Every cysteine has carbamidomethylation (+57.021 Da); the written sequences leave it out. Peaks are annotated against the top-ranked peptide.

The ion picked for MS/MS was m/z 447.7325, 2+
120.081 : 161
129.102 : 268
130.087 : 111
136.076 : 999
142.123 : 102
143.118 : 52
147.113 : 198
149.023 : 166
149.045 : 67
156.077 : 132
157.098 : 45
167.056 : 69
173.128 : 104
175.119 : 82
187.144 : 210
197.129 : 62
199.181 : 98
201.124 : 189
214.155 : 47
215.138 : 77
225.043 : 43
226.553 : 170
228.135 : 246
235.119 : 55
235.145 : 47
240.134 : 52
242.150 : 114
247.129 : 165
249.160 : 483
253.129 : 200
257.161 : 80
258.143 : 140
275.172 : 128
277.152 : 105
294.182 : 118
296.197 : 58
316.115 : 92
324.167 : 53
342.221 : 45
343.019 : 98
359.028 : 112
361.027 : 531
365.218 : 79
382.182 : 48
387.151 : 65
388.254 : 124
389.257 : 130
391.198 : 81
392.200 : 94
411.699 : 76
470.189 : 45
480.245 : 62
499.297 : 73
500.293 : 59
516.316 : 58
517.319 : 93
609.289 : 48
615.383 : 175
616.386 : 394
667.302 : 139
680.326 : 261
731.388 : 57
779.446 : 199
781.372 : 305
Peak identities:
immonium F 120.081
y_1-H2O 129.102
y_1-NH3 130.087
y_1 147.113
a_2 187.144
b_2-H2O 197.129
b_2 215.138
y_2-NH3 277.152
y_2 294.182
internal AED 316.115
y_3 365.218
y_7-H2O++ 382.182
internal AEDA 387.151
y_4 480.245
y_5 609.289
y_6 680.326
y_7 781.372
Call: ITAEDAFK (99%)
PTMs: none | Formula: C40H63N9O14 | Theoretical neutral mass: 893.4494 Da | Explained intensity: 25% | Bonds covered: 7 of 7 | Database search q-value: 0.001 | Stretches of unproven order: none

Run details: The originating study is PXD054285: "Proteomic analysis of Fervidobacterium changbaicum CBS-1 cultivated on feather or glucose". The sample was obtained from Fervidobacterium changbaicum. Conditions of this sample: strain: CBS-1; genome: CP026721. Digestion protease: trypsin. Source instrument: Orbitrap Exploris 480.